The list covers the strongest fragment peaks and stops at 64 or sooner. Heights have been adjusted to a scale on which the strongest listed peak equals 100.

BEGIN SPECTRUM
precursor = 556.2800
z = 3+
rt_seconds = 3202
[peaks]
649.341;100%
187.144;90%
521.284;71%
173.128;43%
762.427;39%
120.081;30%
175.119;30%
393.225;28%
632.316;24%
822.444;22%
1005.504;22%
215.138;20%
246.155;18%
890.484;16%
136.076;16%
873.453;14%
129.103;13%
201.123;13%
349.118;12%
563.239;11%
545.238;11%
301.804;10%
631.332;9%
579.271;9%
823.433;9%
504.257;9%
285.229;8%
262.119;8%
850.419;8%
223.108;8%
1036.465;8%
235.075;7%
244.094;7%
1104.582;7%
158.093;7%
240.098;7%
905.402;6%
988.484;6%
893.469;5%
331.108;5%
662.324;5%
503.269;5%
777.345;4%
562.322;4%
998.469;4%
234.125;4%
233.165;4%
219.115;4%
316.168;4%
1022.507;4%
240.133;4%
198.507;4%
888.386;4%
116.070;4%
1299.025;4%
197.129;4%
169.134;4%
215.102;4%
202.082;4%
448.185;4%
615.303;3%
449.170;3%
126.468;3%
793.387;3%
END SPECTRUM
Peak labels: y1 +R 175.119, y2 +A 246.155, y3 +F 393.225, y4 +Q 521.284, y5 +Q 649.341, y6 +L 762.427, y7 +Q 890.484, y8 +D 1005.504, y9 +V 1104.582, b2 +TI 215.138, b6 662.324, b7 +D 777.345, b8 +Q 905.402, y1-NH3 158.093, y4-H2O 503.269, y4-NH3 504.257, y5-NH3 632.316, y7-NH3 873.453, y8-NH3 988.484, b2-H2O 197.129, b5-H2O 545.238, b8-NH3 888.386, a2 187.144, NS internal 202.082, VD internal 215.102, SM(+15.99) internal 235.075, DQ internal 244.094, NSM(+15.99)-H2O internal 331.108, NSM(+15.99) internal 349.118, NSM(+15.99)V internal 448.185, SM(+15.99)VD internal 449.170, immonium F 120.081
First choice: TINSM(+15.99)VDQLQQFAR
Probability correct: 99%
PTMs: oxidation on M5
Formula: C70H115N21O24S
Mass error: +2.2 ppm
Cleavages seen: 10 of 13
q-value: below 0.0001
Neutral mass: 1665.818 Da
Stretches of unproven order: T1-I2, N3-M5

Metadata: Species sampled: Sordaria macrospora. Sample conditions: strain: R19027 (wild type); genotype: wild type; genome: PRJNA391581; material: mycelium; time: 7 days; medium: BMM liquid medium; method: trypsin digestion, pH 8. enzyme=trypsin.